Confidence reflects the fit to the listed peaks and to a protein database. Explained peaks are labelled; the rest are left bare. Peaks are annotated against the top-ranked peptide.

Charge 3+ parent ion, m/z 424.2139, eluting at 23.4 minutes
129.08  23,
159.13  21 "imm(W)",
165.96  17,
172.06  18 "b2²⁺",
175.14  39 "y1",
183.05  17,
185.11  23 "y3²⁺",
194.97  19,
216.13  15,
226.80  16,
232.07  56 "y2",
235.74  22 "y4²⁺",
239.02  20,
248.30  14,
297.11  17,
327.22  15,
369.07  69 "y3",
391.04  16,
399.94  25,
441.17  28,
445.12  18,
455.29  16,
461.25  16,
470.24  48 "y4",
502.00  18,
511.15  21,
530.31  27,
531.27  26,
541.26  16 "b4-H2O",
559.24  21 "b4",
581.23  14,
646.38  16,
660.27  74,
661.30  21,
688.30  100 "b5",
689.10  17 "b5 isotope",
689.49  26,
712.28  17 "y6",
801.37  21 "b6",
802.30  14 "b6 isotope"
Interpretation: WRESEITHGR (99%)
Monoisotopic mass: 1269.6214 Da
Matched intensity: 48%
Bond coverage: 7 of 9
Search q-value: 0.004
Measured neutral mass: 1269.620 Da
Residues whose order the peaks leave open: W1-R2, E3-S4

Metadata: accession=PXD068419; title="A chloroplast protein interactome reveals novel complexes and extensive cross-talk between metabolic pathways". Sample from Chlamydomonas reinhardtii. The sample: material: cells; genotype: expressing Venus-3xFLAG-tagged chloroplast protein; treatment: anti-FLAG affinity purification; medium: TP medium, air bubbling, 150 umol photons m-2 s-1 light; extract: FLAG pull-down eluate, in-gel tryptic digest. The proteins had been digested by trypsin. Tandem mass spectra were obtained on Orbitrap Fusion Lumos. Fragment masses are of low resolution, good to about 0.5 m/z.